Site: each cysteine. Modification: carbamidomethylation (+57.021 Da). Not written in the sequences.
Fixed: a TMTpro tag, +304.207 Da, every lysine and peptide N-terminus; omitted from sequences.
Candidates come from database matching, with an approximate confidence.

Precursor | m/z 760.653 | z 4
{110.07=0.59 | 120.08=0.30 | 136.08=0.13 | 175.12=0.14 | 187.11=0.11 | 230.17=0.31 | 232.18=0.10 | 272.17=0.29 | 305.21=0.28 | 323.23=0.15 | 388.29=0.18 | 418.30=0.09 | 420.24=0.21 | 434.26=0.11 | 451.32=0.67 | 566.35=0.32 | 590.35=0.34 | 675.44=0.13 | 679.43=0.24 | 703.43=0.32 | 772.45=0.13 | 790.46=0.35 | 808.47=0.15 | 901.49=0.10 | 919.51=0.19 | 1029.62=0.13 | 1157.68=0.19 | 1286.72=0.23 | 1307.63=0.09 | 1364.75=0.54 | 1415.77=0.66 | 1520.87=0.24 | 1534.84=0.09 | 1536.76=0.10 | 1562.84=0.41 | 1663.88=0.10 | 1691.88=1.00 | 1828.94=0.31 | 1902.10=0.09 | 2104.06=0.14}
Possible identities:
1) EKYQEEFEHFQQELDK 0.99
Molecular formula: C119[13C]21H210N26[15N]6O42
Theoretical neutral mass: 3038.5807 Da
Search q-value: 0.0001
Source protein: Protein ERGIC-53 (Lman1, Q9D0F3)
Location: 295-310
Organism: Mus musculus
Measured neutral mass: 3038.583 Da
Peaks accounted for: 451.32 y1, 566.35 y2, 679.43 y3, 808.47 y4, 434.26 b1, 1029.62 b3, 1157.68 b4, 1286.72 b5, 1415.77 b6, 1562.84 b7, 1691.88 b8, 1828.94 b9, 2104.06 b11, 790.46 y4-H2O, 919.51 y5-NH3, 1534.84 a7, 1663.88 a8, 110.07 imm(H), 120.08 imm(F), 136.08 imm(Y), 305.21 whole tag

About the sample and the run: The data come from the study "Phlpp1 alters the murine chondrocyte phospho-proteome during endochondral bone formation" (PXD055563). The biological source of the sample is Mus musculus. Sample details: material: chondrocytes; extract: total protein (unenriched); fraction: 08. The protease used was trypsin. The peptides were measured on Orbitrap Fusion Lumos.